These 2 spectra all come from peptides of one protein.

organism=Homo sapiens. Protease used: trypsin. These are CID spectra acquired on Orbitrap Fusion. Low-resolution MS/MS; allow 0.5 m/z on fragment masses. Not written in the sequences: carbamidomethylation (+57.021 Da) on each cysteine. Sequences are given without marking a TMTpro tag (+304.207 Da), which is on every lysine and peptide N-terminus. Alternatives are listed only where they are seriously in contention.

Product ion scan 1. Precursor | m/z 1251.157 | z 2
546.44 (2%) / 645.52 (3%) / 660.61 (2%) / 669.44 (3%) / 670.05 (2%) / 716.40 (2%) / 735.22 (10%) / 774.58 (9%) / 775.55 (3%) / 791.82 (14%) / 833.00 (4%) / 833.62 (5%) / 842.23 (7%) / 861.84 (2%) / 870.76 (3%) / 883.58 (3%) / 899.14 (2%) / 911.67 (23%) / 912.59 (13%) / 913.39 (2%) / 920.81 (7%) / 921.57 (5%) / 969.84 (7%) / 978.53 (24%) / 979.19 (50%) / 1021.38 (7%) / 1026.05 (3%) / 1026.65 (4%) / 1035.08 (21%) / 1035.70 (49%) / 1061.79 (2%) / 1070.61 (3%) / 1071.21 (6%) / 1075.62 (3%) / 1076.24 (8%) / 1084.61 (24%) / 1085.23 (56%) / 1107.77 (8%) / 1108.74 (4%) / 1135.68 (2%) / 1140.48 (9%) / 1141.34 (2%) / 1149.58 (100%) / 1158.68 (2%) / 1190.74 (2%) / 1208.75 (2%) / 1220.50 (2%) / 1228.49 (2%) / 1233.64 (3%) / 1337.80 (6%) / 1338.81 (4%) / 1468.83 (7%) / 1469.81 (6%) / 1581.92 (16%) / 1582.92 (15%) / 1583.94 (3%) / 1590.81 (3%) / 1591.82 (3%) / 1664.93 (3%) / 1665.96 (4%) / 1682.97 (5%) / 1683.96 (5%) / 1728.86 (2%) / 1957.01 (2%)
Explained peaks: 1590.81 = y14; 645.52 = b3; 774.58 = b4; 911.67 = b5; 1107.77 = b7; 1208.75 = b8; 1337.80 = b9; 669.44 = b9^2+; 1468.83 = b10; 735.22 = b10^2+; 1581.92 = b11; 791.82 = b11^2+; 1682.97 = b12; 1035.08 = b16^2+; 1084.61 = b17^2+; 1149.58 = b18^2+; 1190.74 = b8-H2O; 1664.93 = b12-H2O; 1665.96 = b12-NH3; 883.58 = a5; 978.53 = y17^2+ or b15^2+; 775.55 = b4 M+1; 912.59 = b5 M+1; 1108.74 = b7 M+1; 1338.81 = b9 M+1; 1469.81 = b10 M+1; 1582.92 = b11 M+1; 1591.82 = y14 M+1; 1683.96 = b12 M+1
Sequence: LQVEHPVTEMITGTDLVEW (very high, 99%)

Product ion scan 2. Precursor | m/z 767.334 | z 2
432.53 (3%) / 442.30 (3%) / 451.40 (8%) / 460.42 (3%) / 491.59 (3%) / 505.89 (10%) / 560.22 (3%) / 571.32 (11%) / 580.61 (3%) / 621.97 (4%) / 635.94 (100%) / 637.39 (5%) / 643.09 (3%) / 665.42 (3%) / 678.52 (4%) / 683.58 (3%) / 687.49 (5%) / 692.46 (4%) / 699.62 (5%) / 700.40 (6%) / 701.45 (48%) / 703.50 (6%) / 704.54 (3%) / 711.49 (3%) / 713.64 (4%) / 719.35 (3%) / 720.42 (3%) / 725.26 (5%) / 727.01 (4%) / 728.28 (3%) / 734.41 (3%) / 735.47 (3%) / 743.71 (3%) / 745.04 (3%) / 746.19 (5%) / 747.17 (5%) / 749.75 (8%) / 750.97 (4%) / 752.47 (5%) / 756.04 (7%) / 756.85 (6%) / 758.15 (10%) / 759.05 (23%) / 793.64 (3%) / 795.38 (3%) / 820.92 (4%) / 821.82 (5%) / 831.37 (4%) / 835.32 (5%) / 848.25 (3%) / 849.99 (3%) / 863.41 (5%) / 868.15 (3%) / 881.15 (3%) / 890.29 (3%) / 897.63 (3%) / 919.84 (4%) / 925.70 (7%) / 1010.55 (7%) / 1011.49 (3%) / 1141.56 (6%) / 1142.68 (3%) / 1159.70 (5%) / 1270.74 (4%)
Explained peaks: 831.37 = y6; 442.30 = b1; 703.50 = b3; 863.41 = b4; 1010.55 = b5; 505.89 = b5^2+; 1141.56 = b6; 571.32 = b6^2+; 1270.74 = b7; 635.94 = b7^2+; 701.45 = b8^2+; 758.15 = precursor-H2O^2+; 704.54 = b3 M+1; 1011.49 = b5 M+1; 1142.68 = b6 M+1
Sequence: HNFCFMEMN (very high, 99%)

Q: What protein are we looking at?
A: Methylcrotonoyl-CoA carboxylase subunit alpha, mitochondrial (MCCC1, Q96RQ3).

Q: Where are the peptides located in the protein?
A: HNFCFMEMN (329-337), LQVEHPVTEMITGTDLVEW (340-358).

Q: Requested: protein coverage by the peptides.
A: They cover 4% of the protein, 28 of its 725 residues.